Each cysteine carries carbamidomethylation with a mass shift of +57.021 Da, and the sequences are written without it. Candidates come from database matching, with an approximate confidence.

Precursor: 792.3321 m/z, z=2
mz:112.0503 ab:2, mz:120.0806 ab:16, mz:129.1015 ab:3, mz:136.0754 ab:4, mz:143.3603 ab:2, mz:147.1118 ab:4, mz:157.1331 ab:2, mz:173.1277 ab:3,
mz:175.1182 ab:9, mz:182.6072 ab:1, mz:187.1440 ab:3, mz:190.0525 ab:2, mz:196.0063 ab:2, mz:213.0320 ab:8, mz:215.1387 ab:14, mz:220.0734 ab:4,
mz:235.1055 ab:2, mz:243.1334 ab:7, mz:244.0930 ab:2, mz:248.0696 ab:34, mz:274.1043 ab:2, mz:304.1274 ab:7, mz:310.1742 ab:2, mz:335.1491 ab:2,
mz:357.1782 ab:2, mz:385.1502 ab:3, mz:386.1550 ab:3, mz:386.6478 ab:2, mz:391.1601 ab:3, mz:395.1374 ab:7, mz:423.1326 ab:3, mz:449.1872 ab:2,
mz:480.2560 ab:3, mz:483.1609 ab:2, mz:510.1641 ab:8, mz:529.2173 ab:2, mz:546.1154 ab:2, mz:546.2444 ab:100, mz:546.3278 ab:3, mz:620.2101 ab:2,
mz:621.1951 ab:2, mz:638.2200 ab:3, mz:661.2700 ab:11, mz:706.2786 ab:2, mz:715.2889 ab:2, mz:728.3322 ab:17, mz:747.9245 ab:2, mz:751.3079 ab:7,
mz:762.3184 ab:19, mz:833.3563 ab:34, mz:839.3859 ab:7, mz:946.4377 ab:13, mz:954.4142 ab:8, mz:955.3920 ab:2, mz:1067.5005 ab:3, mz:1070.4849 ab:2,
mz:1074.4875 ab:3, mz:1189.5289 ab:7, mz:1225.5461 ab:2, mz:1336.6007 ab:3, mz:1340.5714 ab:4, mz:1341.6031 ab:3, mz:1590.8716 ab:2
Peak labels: 175.1182 y1 +R; 335.1491 y2 +C; 449.1872 y3 +N; 546.2444 y4 +P; 661.2700 y5 +D; 762.3184 y6 +T; 833.3563 y7 +A; 946.4377 y8 +L; 1074.4875 y9 +Q; 1189.5289 y10 +D; 1336.6007 y11 +F; 248.0696 b2 +SC; 395.1374 b3 +F; 510.1641 b4 +D; 638.2200 b5 +Q; 751.3079 b6 +L; 529.2173 y4-NH3; 620.2101 b5-H2O; 621.1951 b5-NH3; 220.0734 a2; 244.0930 int DQ; 357.1782 int DQL; 391.1601 int FDQ; 423.1326 int CFD; 120.0806 immonium F
Peptide matches:
1. SCFDQLATDPNCR, very strong, 99%
PTMs: only the fixed ones
Calculated monoisotopic mass: 1582.6504 Da
Matched intensity: 68%
Cleavages seen: 11 of 12
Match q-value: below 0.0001
Source protein: Delta(3,5)-Delta(2,4)-dienoyl-CoA isomerase, mitochondrial (TRIADDRAFT_19479, B3RJF0)
Residues: 43-55
Measured neutral mass: 1582.650 Da

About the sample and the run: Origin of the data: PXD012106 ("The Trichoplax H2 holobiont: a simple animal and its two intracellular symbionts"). This sample is of Trichoplax sp. H2 origin. Experimental condition: material: whole animals. The peptides result from digestion with trypsin. Spectra from Q Exactive, fragmentation method HCD.